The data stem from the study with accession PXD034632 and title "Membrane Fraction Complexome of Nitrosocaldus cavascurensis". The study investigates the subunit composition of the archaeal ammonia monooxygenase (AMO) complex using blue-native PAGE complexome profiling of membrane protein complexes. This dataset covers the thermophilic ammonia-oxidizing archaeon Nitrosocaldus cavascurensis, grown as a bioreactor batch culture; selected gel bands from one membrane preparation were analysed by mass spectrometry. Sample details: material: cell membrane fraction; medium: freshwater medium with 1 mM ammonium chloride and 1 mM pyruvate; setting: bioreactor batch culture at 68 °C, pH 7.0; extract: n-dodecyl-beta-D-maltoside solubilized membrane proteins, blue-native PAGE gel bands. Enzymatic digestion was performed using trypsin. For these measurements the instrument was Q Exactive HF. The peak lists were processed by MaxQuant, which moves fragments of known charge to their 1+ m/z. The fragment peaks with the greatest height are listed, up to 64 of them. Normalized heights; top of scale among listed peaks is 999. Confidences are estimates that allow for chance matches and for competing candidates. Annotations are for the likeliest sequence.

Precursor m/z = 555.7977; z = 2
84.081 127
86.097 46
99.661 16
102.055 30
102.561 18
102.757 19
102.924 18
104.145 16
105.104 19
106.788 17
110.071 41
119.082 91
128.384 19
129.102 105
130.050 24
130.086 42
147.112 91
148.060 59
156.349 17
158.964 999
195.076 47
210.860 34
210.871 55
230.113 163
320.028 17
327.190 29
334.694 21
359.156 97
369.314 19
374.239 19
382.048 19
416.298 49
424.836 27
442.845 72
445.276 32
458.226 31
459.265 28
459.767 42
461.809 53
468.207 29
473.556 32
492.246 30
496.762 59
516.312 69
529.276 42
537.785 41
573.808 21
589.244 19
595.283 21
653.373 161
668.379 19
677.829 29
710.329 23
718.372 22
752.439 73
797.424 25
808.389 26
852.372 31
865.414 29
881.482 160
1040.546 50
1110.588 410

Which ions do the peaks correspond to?
147.112 y1; 374.239 y4; 445.276 y5; 516.312 y6; 653.373 y7; 327.190 y7^2; 752.439 y8; 881.482 y9; 230.113 b2; 359.156 b3; 458.226 b4; 595.283 b5; 808.389 b8; 865.414 b9; 129.102 y1-18; 130.086 y1-17; 496.762 y10-17^2; 1110.588 prec; 84.081 imm K-17; 102.055 imm E; 110.071 imm H

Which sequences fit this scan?
  TQEVHAAAGVK: 0.99

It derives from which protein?
Probable translation initiation factor IF-2 (infB, A0A2K5AQ32), residues 297 to 307.

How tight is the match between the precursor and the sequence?
The calculated m/z comes out at 555.7987, for an error of -1.9 ppm.

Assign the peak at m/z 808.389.
The annotation at m/z 808.389 is b8, which stands for the first 8 residues (TQEVHAAA), charge 1+.